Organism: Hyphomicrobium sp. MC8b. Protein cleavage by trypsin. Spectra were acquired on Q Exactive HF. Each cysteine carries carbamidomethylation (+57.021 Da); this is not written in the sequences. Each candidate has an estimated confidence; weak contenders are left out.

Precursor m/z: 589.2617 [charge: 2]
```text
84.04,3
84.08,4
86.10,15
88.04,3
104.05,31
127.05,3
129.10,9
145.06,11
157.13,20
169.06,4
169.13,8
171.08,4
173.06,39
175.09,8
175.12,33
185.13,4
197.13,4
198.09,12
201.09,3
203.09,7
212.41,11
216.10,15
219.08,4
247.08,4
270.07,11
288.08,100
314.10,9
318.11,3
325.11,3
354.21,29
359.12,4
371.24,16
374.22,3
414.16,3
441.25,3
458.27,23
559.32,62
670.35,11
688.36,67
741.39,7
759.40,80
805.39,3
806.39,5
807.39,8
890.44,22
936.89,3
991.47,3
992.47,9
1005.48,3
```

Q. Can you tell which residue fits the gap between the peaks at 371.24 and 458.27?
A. Observed 87.03, residue mass 87.03, matched to serine (S).

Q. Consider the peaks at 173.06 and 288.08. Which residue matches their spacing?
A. That is a gap of 115.02, so it matches aspartate (D) (residue mass 115.03).

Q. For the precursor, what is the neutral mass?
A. Multiplying (m/z − 1.00728) by 2 gives a neutral mass of 1176.509 Da.

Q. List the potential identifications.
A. DGDMAETSPVR [0.99]

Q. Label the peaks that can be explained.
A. Imm-E-18 = 84.04, a1 = 88.04, Imm-M = 104.05, a2 = 145.06, int. PV-28 = 169.13, b2 = 173.06, int. MA-28 = 175.09, y1 = 175.12, int. PV = 197.13, int. AE = 201.09, int. MA = 203.09, int. DM-28 = 219.08, int. DM = 247.08, b3-18 = 270.07, b3 = 288.08, int. DMA = 318.11, y3-17 = 354.21, y3 = 371.24, y4-17 = 441.25, y4 = 458.27, y5 = 559.32, y6-18 = 670.35, y6 = 688.36, y7-18 = 741.39, y7 = 759.40, y8 = 890.44

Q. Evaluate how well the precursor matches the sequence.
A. m/z calculated: 589.2613. Resulting error: +0.6 ppm.

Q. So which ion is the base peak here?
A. Ion: b3. m/z: 288.08. Corresponds to the first 3 residues (DGD), charge 1+.

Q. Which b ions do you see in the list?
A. b2 and b3.

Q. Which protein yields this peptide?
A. Proline--tRNA ligase (proS, A0A1I7NG91, Hyphomicrobium facile), residues 24 to 34 (not unique: other genes encoding it, 1).